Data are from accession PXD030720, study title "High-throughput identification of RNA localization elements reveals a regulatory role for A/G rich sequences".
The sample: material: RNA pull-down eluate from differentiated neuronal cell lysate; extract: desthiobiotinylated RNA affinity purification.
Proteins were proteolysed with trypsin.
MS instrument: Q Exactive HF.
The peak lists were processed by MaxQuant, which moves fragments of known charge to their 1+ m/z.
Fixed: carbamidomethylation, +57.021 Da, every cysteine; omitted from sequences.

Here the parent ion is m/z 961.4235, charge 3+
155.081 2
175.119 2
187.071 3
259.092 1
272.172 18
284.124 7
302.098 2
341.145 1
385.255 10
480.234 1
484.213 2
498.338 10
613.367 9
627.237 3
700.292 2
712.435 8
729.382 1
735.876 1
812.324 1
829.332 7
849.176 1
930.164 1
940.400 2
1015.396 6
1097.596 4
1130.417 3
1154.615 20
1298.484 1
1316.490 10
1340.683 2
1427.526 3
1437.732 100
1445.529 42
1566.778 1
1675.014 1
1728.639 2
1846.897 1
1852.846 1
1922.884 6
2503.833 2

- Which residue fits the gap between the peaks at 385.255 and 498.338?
  A difference of 113.083 is observed; it matches leucine or isoleucine (L/I), residue mass 113.084.

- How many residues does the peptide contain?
  Peptide length = 28 residues.

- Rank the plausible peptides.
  {"HSTSATDEGEDGEEPGEGGNDVVDLLPR": "99%"}

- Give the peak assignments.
  internal PG 155.08
y1+ 175.12
internal EG 187.07
internal EE 259.09
y2+ 272.17
internal EPG 284.12
internal DEG 302.10
internal PGEG 341.15
y3+ 385.26
b5+ 484.21
y4+ 498.34
y5+ 613.37
b7+ 700.29
y6+ 712.44
b8+ 829.33
b10+ 1015.40
y10+ 1097.60
b11+ 1130.42
y11+ 1154.62
b13-H2O+ 1298.48
b13+ 1316.49
y13+ 1340.68
b14-H2O+ 1427.53
y14+ 1437.73
b14+ 1445.53
y15+ 1566.78
b17+ 1728.64

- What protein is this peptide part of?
  Cytoskeleton-associated protein 5 (Ckap5, A2AGT5), residues 827 to 854.

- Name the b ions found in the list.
  b5, b7, b8, b10, b11, b13, b14 and b17.

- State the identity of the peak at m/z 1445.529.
  The peak at m/z 1445.529 is assigned to b14+, which represents the first 14 residues (HSTSATDEGEDGEE), charge 1+.